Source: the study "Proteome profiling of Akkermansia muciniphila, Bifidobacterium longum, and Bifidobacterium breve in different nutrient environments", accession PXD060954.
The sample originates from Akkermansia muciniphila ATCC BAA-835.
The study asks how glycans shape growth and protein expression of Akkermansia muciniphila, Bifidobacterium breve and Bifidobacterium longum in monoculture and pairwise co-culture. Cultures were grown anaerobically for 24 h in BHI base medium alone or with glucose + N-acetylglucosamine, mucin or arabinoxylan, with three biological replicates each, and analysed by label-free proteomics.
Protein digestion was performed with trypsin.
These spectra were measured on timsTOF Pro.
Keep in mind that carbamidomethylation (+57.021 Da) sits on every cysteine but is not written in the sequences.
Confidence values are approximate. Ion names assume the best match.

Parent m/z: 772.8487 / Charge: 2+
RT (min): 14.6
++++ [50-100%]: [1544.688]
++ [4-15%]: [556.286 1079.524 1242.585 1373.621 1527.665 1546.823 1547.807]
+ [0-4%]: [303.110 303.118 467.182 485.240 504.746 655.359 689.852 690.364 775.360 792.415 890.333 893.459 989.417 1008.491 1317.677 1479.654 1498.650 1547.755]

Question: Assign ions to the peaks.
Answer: 556.286 is y4+, 655.359 is y5+ +V, 792.415 is y6+ +H, 893.459 is y7+ +T, 1008.491 is y8+ +D, 504.746 is y8++, 1079.524 is y9+ +A, 1242.585 is y10+ +Y, 1373.621 is y11+ +M, 303.110 is b3+ +GNM, 890.333 is b8+, 989.417 is b9+ +V, 1544.688 is prec+

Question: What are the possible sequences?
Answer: GNMYADTHVAFYR - very high, 99%

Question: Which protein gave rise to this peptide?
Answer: Oxidoreductase domain protein (Amuc_1216, B2URF6), residues 344 to 356.

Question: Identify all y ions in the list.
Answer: y4, y5, y6, y7, y8, y9, y10 and y11.

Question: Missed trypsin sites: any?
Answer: No missed cleavages.